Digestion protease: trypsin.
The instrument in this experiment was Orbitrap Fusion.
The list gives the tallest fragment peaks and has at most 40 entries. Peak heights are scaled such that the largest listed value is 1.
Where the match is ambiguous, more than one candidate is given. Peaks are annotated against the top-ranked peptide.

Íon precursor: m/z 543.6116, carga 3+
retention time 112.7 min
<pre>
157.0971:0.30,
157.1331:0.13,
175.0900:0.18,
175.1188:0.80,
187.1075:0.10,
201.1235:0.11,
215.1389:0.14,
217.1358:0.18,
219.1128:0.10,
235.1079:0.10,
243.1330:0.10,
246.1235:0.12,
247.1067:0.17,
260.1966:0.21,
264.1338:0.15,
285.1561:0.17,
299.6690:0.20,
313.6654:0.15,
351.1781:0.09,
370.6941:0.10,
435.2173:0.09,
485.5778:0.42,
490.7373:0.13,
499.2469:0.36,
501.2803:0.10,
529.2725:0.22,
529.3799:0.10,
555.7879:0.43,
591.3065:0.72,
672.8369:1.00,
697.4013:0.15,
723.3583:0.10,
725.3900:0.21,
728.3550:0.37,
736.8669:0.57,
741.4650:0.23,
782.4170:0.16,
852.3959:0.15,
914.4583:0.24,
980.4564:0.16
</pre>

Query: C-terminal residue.
R, that is, arginine.

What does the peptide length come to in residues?
Residues: 13.

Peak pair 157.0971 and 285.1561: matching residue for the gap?
The interval measures 128.0590 and matches glutamine (Q), residue mass 128.0586.

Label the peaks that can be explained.
175.1188 → y1
370.6941 → y5^2
435.2173 → y6^2
499.2469 → y7^2
555.7879 → y8^2
591.3065 → y9^2
672.8369 → y10^2
736.8669 → y11^2
157.0971 → b2
285.1561 → b3
723.3583 → y5-NH3
852.3959 → y6-NH3
980.4564 → y7-NH3
490.7373 → y7-NH3^2
728.3550 → y11-NH3^2
235.1079 → internal YA

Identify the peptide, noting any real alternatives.
GVQYALQEFFRDR
Probability: 99%

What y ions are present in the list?
y1, y5, y6, y7, y8, y9, y10 and y11.

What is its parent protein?
Glutamate dehydrogenase (SPO1743, Q5LSM4, Ruegeria pomeroyi), residues 198 to 210.